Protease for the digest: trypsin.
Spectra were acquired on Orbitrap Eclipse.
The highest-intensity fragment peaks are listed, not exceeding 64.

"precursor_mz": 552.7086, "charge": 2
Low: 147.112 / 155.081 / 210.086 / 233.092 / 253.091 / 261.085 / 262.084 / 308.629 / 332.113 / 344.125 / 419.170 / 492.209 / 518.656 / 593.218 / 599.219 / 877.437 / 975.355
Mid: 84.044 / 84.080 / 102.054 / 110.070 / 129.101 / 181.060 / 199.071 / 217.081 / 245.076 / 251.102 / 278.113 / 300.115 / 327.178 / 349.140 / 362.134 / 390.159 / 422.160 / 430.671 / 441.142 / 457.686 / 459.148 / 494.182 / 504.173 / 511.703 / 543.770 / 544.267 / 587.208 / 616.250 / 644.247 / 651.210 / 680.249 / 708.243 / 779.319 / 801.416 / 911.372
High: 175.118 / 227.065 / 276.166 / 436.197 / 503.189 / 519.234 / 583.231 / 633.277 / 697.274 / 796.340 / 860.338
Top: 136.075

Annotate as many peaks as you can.
175.118 = y1, 276.166 = y2, 436.197 = y3, 583.231 = y4, 697.274 = y5, 349.140 = y5^2+, 860.338 = y6, 430.671 = y6^2+, 975.355 = y7, 245.076 = b2, 419.170 = y3-17, 519.234 = y4-64, 633.277 = y5-64, 680.249 = y5-17, 796.340 = y6-64, 422.160 = y6-17^2+, 227.065 = b2-18, 504.173 = b4-18, 651.210 = b5-18, 102.054 = a1, 217.081 = a2, 262.084 = int(NM[+15.9949]), 278.113 = int(YN), 84.044 = E-18 immonium, 136.075 = Y immonium

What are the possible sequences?
EDYNM[+15.9949]C[+57.0215]TR
Estimated confidence: almost certain, 99%
Next best: -

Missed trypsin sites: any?
No, none.

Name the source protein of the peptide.
DUF220 domain-containing protein (KIW84_043673, A0A9D4XIY8, Pisum sativum), residues 228 to 235.

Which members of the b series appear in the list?
b2.